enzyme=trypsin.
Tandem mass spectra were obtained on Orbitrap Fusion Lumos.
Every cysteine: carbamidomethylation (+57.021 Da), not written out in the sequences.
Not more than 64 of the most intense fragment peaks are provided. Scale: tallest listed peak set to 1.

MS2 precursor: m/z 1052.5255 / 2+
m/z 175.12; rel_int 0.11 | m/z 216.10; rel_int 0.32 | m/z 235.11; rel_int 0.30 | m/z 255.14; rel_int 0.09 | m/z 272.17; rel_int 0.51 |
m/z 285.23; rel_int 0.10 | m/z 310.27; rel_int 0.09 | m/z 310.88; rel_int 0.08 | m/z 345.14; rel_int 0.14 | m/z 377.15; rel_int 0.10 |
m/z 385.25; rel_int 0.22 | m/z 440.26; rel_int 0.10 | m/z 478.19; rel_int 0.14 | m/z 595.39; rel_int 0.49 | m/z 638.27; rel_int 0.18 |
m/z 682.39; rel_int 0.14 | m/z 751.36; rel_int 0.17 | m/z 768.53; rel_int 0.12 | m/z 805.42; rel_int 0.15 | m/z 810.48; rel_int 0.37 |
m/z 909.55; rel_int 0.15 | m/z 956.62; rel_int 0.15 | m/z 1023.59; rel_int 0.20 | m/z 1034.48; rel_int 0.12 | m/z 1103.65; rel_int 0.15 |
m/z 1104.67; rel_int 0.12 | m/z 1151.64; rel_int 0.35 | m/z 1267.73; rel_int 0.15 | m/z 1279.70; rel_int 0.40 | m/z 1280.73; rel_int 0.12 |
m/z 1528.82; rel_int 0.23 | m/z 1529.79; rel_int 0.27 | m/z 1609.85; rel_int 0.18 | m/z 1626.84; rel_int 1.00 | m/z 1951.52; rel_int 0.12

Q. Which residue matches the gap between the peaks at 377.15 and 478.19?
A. Observed 101.04, residue mass 101.05, matched to threonine (T).

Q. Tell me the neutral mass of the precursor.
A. 2103.036 Da = 2 × (m/z − 1.00728).

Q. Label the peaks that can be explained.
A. y1 (175.12); int NT (216.10); a2 (235.11); y2-NH3 (255.14); y2 (272.17); b3 (377.15); y3 (385.25); b4 (478.19); y5 (595.39); y14-NH3++ (805.42); y7 (810.48); y8 (909.55); y9 (1023.59); y10 (1151.64); y11 (1279.70); y13 (1529.79); y14 (1626.84)

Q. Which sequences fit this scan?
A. DFNTPSYQQNVNTPILPR
P(correct): 0.99
Not ruled out: none in contention

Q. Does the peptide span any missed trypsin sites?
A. The peptide contains none.

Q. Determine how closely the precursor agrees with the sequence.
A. The expected m/z is 1052.5265, making the error -1.0 ppm.